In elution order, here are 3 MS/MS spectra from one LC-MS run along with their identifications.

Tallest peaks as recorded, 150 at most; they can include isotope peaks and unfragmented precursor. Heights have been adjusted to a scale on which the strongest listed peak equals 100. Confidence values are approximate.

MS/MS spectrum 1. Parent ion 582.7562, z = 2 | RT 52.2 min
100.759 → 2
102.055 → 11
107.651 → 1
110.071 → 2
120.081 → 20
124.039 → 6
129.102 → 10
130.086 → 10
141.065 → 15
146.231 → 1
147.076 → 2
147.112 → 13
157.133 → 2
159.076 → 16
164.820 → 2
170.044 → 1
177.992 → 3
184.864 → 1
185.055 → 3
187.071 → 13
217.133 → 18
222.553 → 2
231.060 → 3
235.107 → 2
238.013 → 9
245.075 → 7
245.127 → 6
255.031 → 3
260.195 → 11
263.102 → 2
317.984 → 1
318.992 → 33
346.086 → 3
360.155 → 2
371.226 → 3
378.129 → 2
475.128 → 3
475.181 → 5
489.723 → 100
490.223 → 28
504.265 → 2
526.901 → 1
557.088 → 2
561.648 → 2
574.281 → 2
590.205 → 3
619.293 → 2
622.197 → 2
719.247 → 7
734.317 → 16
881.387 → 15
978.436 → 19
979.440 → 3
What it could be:
- GEPFDDDEIK (0.99)
Fragment annotation: immonium E at 102.055, immonium F at 120.081, y1-18 at 129.102, y1-17 at 130.086, y1 at 147.112, a2 at 159.076, b2 at 187.071, int. PF-28 at 217.133, int. DD at 231.060, int. FD-28 at 235.107, int. DE at 245.075, int. PF at 245.127, y2 at 260.195, int. FD at 263.102, int. DDD at 346.086, int. PFD at 360.155, y3-18 at 371.226, int. FDD at 378.129, int. DDDE at 475.128, int. PFDD at 475.181, y8(2+) at 489.723, y8(2+) 13C at 490.223, y4 at 504.265, int. PFDDD at 590.205, y5 at 619.293, int. PFDDDE at 719.247, y6 at 734.317, y7 at 881.387, y8 at 978.436, y8 13C at 979.440

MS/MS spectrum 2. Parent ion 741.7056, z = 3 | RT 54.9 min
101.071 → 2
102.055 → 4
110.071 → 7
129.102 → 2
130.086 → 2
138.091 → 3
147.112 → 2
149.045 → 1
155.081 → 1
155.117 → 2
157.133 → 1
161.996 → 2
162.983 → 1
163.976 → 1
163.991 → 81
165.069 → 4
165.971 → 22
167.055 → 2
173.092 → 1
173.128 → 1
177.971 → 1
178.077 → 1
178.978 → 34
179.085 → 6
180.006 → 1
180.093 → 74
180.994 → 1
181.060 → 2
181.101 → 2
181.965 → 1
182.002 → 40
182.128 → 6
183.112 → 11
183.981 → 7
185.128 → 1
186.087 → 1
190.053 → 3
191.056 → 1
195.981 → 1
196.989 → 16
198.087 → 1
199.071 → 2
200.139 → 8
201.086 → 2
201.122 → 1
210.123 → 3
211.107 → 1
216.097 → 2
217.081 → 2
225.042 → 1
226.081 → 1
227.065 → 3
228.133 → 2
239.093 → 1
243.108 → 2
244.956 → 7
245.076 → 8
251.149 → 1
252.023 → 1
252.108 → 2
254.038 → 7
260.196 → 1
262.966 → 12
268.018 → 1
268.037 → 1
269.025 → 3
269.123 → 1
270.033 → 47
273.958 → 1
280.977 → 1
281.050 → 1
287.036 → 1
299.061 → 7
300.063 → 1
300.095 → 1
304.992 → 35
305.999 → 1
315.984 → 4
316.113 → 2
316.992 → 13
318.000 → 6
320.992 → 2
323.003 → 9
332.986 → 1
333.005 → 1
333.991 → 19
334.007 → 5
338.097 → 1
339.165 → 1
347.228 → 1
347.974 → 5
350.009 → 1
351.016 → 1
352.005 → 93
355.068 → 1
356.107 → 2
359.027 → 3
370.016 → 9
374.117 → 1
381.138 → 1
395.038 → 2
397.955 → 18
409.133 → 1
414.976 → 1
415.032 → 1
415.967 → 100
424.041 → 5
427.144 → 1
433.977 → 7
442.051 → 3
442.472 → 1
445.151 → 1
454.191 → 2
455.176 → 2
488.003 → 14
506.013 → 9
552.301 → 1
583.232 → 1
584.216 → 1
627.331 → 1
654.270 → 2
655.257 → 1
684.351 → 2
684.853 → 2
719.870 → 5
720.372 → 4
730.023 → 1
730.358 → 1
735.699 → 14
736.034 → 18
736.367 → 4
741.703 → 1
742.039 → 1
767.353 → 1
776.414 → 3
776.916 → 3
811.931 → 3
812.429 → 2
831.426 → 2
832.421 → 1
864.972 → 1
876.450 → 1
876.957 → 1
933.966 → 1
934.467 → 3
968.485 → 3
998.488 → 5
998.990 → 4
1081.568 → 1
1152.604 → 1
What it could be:
- QVEDEALANTALHNQNQSLK (0.90)
Fragment annotation: a1 at 101.071, immonium E at 102.055, immonium H at 110.071, y1-18 at 129.102, y1-17 at 130.086, y1 at 147.112, a2 at 200.139, b2-18 at 210.123, b2-17 at 211.107, b2 at 228.133, y2 at 260.196, b3-18 at 339.165, y3 at 347.228, b4-18 at 454.191, b4-17 at 455.176, b5-18 at 583.232, b5-17 at 584.216, y11(2+) at 627.331, b6-18 at 654.270, b6-17 at 655.257, y12(2+) at 684.351, y12(2+) 13C at 684.853, y13(2+) at 719.870, y13(2+) 13C at 720.372, precursor-18(3+) at 735.699, precursor-18(3+) 13C at 736.034, precursor-18(3+) 13C2 at 736.367, precursor(3+) at 741.703, precursor(3+) 13C at 742.039, b7-18 at 767.353, y14(2+) at 776.414, y14(2+) 13C at 776.916, y15(2+) at 811.931, y15(2+) 13C at 812.429, y7 at 831.426, y16(2+) at 876.450, y16(2+) 13C at 876.957, y17(2+) at 933.966, y8 at 968.485, y18(2+) at 998.488, y18(2+) 13C at 998.990, y9 at 1081.568, y10 at 1152.604

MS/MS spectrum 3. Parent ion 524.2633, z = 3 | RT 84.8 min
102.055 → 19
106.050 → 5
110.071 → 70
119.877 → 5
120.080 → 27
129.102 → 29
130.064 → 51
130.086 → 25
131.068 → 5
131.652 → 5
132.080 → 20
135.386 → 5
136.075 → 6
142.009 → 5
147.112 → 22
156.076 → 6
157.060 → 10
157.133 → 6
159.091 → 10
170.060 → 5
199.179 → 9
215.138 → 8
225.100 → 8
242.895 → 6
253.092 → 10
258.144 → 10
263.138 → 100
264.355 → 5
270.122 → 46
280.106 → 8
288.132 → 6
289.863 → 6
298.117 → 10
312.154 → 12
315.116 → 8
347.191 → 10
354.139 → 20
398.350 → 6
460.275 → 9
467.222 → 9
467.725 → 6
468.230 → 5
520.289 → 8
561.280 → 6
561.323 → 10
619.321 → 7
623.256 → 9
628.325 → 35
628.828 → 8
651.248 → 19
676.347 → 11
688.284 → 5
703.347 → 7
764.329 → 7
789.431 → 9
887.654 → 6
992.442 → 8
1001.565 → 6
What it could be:
- EWTDHLLDTIAEK (0.99)
Fragment annotation: a1 at 102.055, immonium H at 110.071, y1-18 at 129.102, y1-17 at 130.086, y1 at 147.112, immonium W at 159.091, y2-18 at 258.144, a2 at 288.132, b2-18 at 298.117, y3 at 347.191, int. TDH at 354.139, y4 at 460.275, int. TDHL at 467.222, int. TDHL 13C at 468.230, y9(2+) at 520.289, y5 at 561.323, y11-18(2+) at 619.321, y11(2+) at 628.325, y11(2+) 13C at 628.828, b5-18 at 651.248, y6 at 676.347, b6-18 at 764.329, y7 at 789.431, b8-18 at 992.442

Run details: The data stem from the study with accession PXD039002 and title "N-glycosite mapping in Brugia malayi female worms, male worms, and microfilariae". The analysed material came from Brugia malayi. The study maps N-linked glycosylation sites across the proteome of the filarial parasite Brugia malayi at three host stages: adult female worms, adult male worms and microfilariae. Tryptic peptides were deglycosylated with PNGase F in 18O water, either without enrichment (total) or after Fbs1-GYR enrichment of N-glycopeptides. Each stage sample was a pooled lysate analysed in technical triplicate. The sample: material: whole worms; time: adult female; treatment: PNGase F deglycosylation in 18O water; extract: total tryptic peptides (no enrichment). The digestion used trypsin. Fragmentation was carried out by HCD, with Q Exactive as the instrument.